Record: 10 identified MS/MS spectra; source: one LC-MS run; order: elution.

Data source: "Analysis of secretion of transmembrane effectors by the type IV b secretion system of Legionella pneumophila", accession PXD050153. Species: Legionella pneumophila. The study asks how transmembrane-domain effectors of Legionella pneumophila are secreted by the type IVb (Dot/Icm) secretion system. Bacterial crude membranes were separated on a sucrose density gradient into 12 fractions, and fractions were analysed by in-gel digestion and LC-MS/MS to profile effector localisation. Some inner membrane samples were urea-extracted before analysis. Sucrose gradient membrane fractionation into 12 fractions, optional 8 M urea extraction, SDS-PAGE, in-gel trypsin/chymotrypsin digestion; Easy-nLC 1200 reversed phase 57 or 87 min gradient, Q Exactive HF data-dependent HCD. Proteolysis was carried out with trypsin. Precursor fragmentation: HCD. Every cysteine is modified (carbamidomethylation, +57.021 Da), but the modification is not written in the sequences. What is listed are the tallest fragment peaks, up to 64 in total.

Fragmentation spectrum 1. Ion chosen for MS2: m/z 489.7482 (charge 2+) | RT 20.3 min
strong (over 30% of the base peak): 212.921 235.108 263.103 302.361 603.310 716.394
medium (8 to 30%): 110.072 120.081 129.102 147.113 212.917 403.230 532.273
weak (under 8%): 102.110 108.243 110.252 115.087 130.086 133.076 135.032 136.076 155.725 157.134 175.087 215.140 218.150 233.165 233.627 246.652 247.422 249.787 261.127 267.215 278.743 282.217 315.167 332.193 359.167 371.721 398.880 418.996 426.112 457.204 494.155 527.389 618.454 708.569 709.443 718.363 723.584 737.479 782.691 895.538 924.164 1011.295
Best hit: DFIAEANAK (99%)
Precursor error: +0.0 ppm; Intensity explained: 54%; Residues whose order the peaks leave open: D1-F2
Annotation:
ion	m/z
imm(F)	120.081
y1-H2O	129.102
y1-NH3	130.086
y1	147.113
y2	218.150
a2	235.108
b2	263.103
y3-NH3	315.167
y3	332.193
y4	403.230
y5	532.273
y6	603.310
y7	716.394

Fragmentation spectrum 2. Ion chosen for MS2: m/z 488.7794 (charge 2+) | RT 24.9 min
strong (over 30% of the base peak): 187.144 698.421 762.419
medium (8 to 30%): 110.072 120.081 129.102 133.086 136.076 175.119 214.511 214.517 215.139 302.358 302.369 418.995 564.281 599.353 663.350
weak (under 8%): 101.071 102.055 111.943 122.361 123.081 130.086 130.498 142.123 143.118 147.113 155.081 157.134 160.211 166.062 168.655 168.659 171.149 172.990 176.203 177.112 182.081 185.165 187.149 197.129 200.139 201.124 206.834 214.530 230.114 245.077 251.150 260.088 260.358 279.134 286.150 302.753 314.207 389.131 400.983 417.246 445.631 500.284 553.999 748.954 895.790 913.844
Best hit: TIVVM[Oxidation]IER (99%)
Precursor error: +2.0 ppm; Intensity explained: 53%; Residues whose order the peaks leave open: T1-I2, I6-E7
Annotation:
ion	m/z
imm(E)	102.055
y1	175.119
a2	187.144
b2-H2O	197.129
b2	215.139
y2-H2O	286.150
b3	314.207
y3	417.246
y4-CH4SO	500.284
y4	564.281
y5-CH4SO	599.353
y5	663.350
y6-CH4SO	698.421
y6	762.419

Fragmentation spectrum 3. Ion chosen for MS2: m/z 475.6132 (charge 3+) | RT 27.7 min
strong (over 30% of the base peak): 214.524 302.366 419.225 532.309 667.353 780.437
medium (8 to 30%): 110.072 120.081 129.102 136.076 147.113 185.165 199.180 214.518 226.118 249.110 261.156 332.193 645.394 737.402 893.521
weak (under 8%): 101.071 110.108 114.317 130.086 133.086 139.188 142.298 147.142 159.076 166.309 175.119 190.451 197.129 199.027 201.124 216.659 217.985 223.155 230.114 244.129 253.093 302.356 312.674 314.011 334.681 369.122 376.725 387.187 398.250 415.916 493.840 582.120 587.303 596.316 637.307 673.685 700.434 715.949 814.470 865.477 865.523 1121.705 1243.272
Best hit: AGLRPGDIIISANK (99%)
Precursor error: +2.1 ppm; Intensity explained: 59%; Residues whose order the peaks leave open: A1-R4, P5-D7
Annotation:
ion	m/z
a2	101.071
y1-H2O	129.102
y1-NH3	130.086
y1	147.113
internal SA	159.076
internal IS	201.124
y2-NH3	244.129
y2	261.156
y3	332.193
b4	398.250
y4	419.225
y5	532.309
y6	645.394
b7	667.353
b8	780.437
a9	865.523
b9	893.521

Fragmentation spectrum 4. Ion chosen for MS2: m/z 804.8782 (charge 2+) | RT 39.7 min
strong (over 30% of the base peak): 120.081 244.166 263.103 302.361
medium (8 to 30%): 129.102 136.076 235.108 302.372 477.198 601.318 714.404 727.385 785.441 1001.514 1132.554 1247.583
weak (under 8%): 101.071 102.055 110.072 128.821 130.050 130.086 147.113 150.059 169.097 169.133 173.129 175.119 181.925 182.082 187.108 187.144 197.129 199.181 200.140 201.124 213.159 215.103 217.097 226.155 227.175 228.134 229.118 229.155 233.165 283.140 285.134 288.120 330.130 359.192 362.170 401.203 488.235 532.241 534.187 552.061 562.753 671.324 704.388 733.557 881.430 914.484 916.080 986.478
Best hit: FDVDMSEALIEDPK (99%)
Precursor error: +1.8 ppm; Intensity explained: 57%; Residues whose order the peaks leave open: F1-D2
Annotation:
ion	m/z
imm(E)	102.055
imm(F)	120.081
y1-H2O	129.102
y1-NH3	130.086
y1	147.113
internal DV-CO	187.108
internal LI-CO	199.181
internal DV	215.103
y2-H2O	226.155
internal LI	227.175
a2	235.108
y2	244.166
b2	263.103
internal SEA	288.120
internal DVD	330.130
y3	359.192
b3	362.170
internal SEAL	401.203
b4	477.198
y4	488.235
y5	601.318
y6	714.404
y7	785.441
y8	914.484
y9	1001.514
y10	1132.554
y11	1247.583

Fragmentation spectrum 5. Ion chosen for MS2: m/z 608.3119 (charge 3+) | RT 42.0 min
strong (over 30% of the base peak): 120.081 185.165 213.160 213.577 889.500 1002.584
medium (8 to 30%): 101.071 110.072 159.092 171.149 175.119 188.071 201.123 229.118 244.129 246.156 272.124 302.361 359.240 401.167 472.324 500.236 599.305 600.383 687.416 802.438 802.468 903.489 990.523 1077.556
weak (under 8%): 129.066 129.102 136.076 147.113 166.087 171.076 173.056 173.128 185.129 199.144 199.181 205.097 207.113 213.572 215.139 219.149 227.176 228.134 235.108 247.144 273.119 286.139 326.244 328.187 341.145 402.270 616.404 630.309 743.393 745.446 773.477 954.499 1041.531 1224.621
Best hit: DGVEVVFSSTDSQLLAR (99%)
Precursor error: +1.7 ppm; Intensity explained: 32%; Residues whose order the peaks leave open: D1-G2
Annotation:
ion	m/z
imm(Q)	101.071
imm(F)	120.081
b2	173.056
y1	175.119
a3	244.129
y2	246.156
b3	272.124
internal GVE	286.139
internal VEV	328.187
y3	359.240
b4	401.167
y4	472.324
b5	500.236
b6	599.305
y5	600.383
y6	687.416
y7	802.438
y8	903.489
y9	990.523
y10	1077.556
y11	1224.621

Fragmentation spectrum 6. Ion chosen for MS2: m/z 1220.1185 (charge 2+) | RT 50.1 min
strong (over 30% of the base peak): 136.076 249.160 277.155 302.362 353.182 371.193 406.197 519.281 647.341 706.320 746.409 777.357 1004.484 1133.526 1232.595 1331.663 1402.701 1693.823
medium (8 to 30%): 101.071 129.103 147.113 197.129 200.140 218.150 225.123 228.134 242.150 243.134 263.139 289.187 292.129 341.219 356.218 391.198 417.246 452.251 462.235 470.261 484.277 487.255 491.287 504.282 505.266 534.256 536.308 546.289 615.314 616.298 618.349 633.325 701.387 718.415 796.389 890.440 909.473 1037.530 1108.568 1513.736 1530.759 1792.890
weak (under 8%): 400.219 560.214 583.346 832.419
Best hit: YIELQVYQAVVENIACEQAAK (99%)
Precursor error: +3.0 ppm; Intensity explained: 87%; Residues whose order the peaks leave open: Y1-I2
Annotation:
ion	m/z
imm(Q)	101.071
y1-H2O	129.103
imm(Y)	136.076
y1	147.113
y2-H2O	200.140
y2	218.150
internal IE-H2O	225.123
internal QV	228.134
internal LQ	242.150
internal IE	243.134
a2	249.160
internal VY	263.139
b2	277.155
y3	289.187
internal YQ	292.129
internal LQV	341.219
internal ELQ-H2O	353.182
internal IEL	356.218
internal ELQ	371.193
internal QVY	391.198
y4-NH3	400.219
b3	406.197
y4	417.246
internal VYQA	462.235
internal ELQV	470.261
internal IELQ	484.277
a4	491.287
internal LQVY	504.282
b4	519.281
y5	546.289
b5	647.341
y6	706.320
a6	718.415
b6	746.409
y7	777.357
y8	890.440
b7	909.473
y9	1004.484
b8	1037.530
b9	1108.568
y10	1133.526
y11	1232.595
y12	1331.663
y13	1402.701
y14-NH3	1513.736
y14	1530.759
y15	1693.823
y16	1792.890

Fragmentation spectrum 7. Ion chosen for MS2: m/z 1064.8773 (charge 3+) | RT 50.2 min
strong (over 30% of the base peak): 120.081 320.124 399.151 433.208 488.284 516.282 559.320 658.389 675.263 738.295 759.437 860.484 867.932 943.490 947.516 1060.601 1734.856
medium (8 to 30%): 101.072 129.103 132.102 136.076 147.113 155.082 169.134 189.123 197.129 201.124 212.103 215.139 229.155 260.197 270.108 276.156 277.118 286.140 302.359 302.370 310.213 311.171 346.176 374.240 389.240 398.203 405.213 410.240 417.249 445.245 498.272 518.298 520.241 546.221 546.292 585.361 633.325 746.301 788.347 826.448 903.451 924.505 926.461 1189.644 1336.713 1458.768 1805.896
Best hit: GDFIISPNVPTFVAPGDEFEISTTVANNIK (99%)
Precursor error: +2.3 ppm; Intensity explained: 77%; Residues whose order the peaks leave open: G1-F3, P7-V9, P10-V13, P15-E18
Annotation:
ion	m/z
imm(F)	120.081
y1-H2O	129.103
y1	147.113
internal PG	155.082
internal VP-CO	169.134
internal VP	197.129
internal IS	201.124
internal PN	212.103
y2	260.197
internal PGD	270.108
internal EF	277.118
internal PNV	311.171
b3	320.124
internal PTF	346.176
y3	374.240
internal SPNV	398.203
internal PGDE	399.151
a4	405.213
b4	433.208
internal VPTF	445.245
y4	488.284
internal PTFVA	516.282
a5	518.298
internal PGDEF	546.221
b5	546.292
y5	559.320
b6	633.325
y6	658.389
internal PGDEFE	675.263
y7	759.437
y8	860.484
y16++	867.932
y17++	903.451
b9-NH3	926.461
b9	943.490
y9	947.516
y10	1060.601
y11	1189.644
y12	1336.713
b14	1458.768
y16	1734.856
y17	1805.896

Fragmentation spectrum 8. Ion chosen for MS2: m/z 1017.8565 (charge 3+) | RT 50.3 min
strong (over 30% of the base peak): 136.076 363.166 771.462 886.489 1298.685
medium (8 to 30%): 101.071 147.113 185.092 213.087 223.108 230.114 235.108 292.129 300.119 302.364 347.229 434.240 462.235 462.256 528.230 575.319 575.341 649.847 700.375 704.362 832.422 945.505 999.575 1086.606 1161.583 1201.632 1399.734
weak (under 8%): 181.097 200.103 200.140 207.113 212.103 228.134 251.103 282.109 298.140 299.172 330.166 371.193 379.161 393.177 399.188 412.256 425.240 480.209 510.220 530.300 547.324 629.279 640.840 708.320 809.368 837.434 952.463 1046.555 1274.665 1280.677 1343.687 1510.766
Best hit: YAQVLEQLTDLSYQTPDSLDPVLDSLK (99%)
Precursor error: +4.6 ppm; Intensity explained: 93%; Residues whose order the peaks leave open: Y1-A2, S12-Q14, P21-V22, S25-L26
Annotation:
ion	m/z
imm(Q)	101.071
imm(Y)	136.076
y1	147.113
internal PD-CO	185.092
internal AQ	200.103
internal QV-CO	200.140
a2	207.113
internal QT-H2O	212.103
internal PD	213.087
internal SY-CO	223.108
internal QV	228.134
internal QT	230.114
b2	235.108
internal SY	251.103
internal PDS-H2O	282.109
internal YQ	292.129
internal AQV	299.172
internal PDS	300.119
internal LTD	330.166
y3	347.229
b3	363.166
internal LEQ	371.193
internal SYQ	379.161
internal YQT	393.177
internal AQVL	412.256
internal LDPV	425.240
a4	434.240
b4	462.235
y4	462.256
internal SYQT	480.209
internal PDSLD	528.230
a5	547.324
b5	575.319
y5	575.341
y12-H2O++	640.840
y12++	649.847
y13++	700.375
b6	704.362
y7	771.462
b7	832.422
y8	886.489
b8	945.505
y9	999.575
b9	1046.555
y10	1086.606
b10	1161.583
y11	1201.632
b11	1274.665
y12-H2O	1280.677
y12	1298.685
b12-H2O	1343.687
y13	1399.734
y14-NH3	1510.766

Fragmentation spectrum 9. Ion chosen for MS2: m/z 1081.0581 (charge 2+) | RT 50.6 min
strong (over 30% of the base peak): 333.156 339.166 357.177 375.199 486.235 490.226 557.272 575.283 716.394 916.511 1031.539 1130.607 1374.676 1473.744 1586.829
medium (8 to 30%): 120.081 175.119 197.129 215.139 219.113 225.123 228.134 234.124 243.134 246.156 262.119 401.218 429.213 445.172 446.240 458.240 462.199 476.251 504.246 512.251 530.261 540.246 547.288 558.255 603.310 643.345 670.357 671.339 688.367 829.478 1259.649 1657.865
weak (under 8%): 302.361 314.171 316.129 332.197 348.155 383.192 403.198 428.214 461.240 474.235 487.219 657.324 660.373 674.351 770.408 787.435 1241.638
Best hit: ELNFAIVDEVDSILIDEAR (99%)
Precursor error: +3.1 ppm; Intensity explained: 86%; Residues whose order the peaks leave open: E1-L2
Annotation:
ion	m/z
imm(F)	120.081
y1	175.119
a2	215.139
internal FA	219.113
b2-H2O	225.123
internal LN	228.134
internal NF-CO	234.124
b2	243.134
y2	246.156
internal NF	262.119
internal FAI	332.197
internal NFA	333.156
b3-H2O	339.166
b3	357.177
y3	375.199
internal LNFA	446.240
a4	476.251
b4-H2O	486.235
b4-NH3	487.219
y4	490.226
b4	504.246
a5	547.288
b5-H2O	557.272
b5-NH3	558.255
b5	575.283
y5	603.310
a6	660.373
b6-H2O	670.357
b6-NH3	671.339
b6	688.367
y6	716.394
b7-NH3	770.408
b7	787.435
y7	829.478
y8	916.511
y9	1031.539
y10	1130.607
y11-H2O	1241.638
y11	1259.649
y12	1374.676
y13	1473.744
y14	1586.829
y15	1657.865

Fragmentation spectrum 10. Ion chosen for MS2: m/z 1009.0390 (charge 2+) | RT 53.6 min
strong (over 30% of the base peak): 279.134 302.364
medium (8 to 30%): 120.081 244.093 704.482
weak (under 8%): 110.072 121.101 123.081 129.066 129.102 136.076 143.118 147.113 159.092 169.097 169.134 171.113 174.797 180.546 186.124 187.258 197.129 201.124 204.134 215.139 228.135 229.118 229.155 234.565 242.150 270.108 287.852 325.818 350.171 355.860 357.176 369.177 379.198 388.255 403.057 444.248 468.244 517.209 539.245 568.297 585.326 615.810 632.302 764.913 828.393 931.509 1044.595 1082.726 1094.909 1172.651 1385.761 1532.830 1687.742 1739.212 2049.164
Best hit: GADLQFNVQLTLEEAAIGK (99%)
Precursor error: +5.3 ppm; Intensity explained: 24%; Residues whose order the peaks leave open: G1-A2, N7-V8, T11-A15, A16-I17
Annotation:
ion	m/z
imm(F)	120.081
b2	129.066
y1-H2O	129.102
y1	147.113
y2-H2O	186.124
y2	204.134
internal AIG	242.150
b3	244.093
b4	357.176
y4	388.255
b6	632.302
b8-NH3	828.393
y9	931.509
y10	1044.595
y11	1172.651
y13	1385.761
y14	1532.830